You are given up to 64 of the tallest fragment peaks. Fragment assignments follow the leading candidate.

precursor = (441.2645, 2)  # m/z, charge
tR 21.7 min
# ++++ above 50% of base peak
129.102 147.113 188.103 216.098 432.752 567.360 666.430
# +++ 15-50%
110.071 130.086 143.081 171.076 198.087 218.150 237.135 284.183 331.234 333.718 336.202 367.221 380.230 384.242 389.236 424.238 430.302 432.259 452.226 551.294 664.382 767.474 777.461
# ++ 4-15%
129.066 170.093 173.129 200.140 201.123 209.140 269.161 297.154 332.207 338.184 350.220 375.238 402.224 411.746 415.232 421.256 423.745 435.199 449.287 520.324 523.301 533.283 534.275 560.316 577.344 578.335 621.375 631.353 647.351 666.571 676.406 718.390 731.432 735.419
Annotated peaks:
Imm-H: 110.071
y1-H2O: 129.102
y1-NH3: 130.086
y1: 147.113
a2: 188.103
b2-H2O: 198.087
y2-H2O: 200.140
y2-NH3: 201.123
int VH-CO: 209.140
b2: 216.098
y2: 218.150
int VH: 237.135
y5²⁺: 284.183
b3-H2O: 297.154
y3: 331.234
y6²⁺: 333.718
int VHV: 336.202
int TVH: 338.184
int HVL: 350.220
y7-H2O²⁺: 375.238
y7²⁺: 384.242
int HVLA: 421.256
y4: 430.302
precursor-H2O²⁺: 432.259
precursor-NH3²⁺: 432.752
b4-NH3: 435.199
int VHVL: 449.287
b4: 452.226
a5: 523.301
b5-H2O: 533.283
b5: 551.294
y5: 567.360
b6-NH3: 647.351
b6: 664.382
y6: 666.430
b7-NH3: 718.390
b7: 735.419
y7: 767.474
Sequences that fit: {"NTVHVLAK": "99%"}
Formula: C39H68N12O11
Calculated monoisotopic mass: 880.5131 Da
Precursor mass error: +1.6 ppm
Matched intensity: 77%
Bonds covered: 7 of 7
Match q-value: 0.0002
Protein match: Uricase (Uox, P09118)
Location: 73-80
Residues the ladder does not order: none

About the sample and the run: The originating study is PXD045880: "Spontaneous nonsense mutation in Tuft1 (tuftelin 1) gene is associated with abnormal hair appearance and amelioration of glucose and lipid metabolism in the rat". This sample is of Rattus norvegicus origin. Conditions of this sample: strain: BXH6 recombinant inbred; material: liver; genotype: Tuft1 nonsense mutant. Enzyme: trypsin. Tandem mass spectra were obtained on Orbitrap Exploris 480 by means of HCD fragmentation.